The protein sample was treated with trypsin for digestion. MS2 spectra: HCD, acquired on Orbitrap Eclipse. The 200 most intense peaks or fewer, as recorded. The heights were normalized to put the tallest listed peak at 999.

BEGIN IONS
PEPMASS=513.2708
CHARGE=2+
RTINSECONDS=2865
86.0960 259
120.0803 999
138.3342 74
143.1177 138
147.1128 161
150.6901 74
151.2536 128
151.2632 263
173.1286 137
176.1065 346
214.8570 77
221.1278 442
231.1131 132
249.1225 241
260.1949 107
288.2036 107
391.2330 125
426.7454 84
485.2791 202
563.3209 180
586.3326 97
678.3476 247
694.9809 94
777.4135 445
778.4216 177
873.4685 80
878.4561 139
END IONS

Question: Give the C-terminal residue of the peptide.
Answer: Lysine, written K.

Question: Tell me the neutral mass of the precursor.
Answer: Evaluating 2 × (m/z − 1.00728) gives 1024.527 Da.

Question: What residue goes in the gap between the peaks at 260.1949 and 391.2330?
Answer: Subtraction gives 131.0381, which matches the residue mass of methionine (M) (131.0405).

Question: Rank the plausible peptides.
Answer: {"FTVDTAMLK": "99%"}

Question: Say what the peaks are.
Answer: imm(L/I) (86.0960); imm(F) (120.0803); y1+ (147.1128); a2+ (221.1278); b2-H2O+ (231.1131); b2+ (249.1225); y2+ (260.1949); y3+ (391.2330); y5+ (563.3209); y6+ (678.3476); y7+ (777.4135); y7+ iso1 (778.4216); y8+ (878.4561)

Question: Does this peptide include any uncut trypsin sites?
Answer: There are none.